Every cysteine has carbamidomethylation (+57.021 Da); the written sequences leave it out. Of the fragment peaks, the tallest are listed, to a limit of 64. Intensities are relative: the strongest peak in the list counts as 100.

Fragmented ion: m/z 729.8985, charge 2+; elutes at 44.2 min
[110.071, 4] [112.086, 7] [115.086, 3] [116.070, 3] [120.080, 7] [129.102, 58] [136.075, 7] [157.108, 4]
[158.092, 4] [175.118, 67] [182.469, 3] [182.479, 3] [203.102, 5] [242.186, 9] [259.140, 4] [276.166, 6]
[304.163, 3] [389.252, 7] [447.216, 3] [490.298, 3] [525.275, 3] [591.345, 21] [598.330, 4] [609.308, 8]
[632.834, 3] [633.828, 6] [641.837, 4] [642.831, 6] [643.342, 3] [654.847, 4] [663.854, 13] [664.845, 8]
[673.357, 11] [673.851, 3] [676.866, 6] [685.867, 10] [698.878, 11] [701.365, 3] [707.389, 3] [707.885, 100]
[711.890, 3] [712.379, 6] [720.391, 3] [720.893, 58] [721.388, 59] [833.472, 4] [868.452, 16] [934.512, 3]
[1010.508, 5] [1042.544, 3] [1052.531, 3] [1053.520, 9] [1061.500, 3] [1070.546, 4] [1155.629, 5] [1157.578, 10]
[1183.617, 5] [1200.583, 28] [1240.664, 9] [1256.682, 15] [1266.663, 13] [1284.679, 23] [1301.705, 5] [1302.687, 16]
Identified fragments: none
Peptide: unidentified
Observed mass: 1457.782 Da

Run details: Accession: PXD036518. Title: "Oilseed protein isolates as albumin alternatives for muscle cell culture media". Recorded for this sample: organism: Brassica napus; material: rapeseed protein isolate; extract: alkaline extraction, acid precipitation, soluble at pH 7.2, ultrafiltration 3 kDa. The digesting enzyme was trypsin. Spectra from Orbitrap Exploris 480, fragmentation method HCD.